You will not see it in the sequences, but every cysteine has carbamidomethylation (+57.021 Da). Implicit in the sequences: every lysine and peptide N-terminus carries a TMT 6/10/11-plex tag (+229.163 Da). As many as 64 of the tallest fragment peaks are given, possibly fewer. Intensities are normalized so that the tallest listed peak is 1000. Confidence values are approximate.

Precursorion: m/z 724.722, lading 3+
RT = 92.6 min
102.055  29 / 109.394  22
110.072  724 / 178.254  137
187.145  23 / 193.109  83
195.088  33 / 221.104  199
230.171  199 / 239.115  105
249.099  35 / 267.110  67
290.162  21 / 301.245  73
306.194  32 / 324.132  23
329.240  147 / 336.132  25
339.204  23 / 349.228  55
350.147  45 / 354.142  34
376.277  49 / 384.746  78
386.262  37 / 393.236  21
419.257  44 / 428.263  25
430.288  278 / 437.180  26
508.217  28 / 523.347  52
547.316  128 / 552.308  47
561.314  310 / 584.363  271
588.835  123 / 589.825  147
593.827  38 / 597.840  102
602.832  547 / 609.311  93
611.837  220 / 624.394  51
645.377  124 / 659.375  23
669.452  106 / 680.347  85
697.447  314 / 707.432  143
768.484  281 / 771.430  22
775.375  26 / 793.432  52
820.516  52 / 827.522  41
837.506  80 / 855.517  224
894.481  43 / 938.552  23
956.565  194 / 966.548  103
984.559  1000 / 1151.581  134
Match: YTDALTAADHIM[Oxidation]TFK (prob. 0.99)
Modifications: oxidation on M12 | Formula: C92[13C]8H156N20[15N]2O29S | Monoisotopic mass: 2171.1338 Da | Share of listed intensity explained: 22% | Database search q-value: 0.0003 | Protein match: Glutamine synthetase (Dhaf_0994, B8FYG7) | Location: 199-213 | Taxon: Desulfitobacterium hafniense | Neutral mass: 2171.144 Da
Peaks accounted for: 110.072 H immonium, 230.171 whole tag, 707.432 y4-CH4SO, 1151.581 b9, 609.311 b3, 680.347 b4, 793.432 b5, 820.516 y5-CH4SO, 523.347 y2, 624.394 y3, 376.277 y1, 894.481 b6, 771.430 y4, 393.236 b1

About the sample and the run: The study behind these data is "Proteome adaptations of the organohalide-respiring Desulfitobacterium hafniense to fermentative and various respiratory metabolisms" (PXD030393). Organism of origin: Desulfitobacterium hafniense DCB-2. Conditions of this sample: strain: DCB-2; material: cells; extract: OFF-Gel peptide fraction; fraction: 05. Digestion enzyme: trypsin. Acquired on Orbitrap Fusion Lumos with HCD.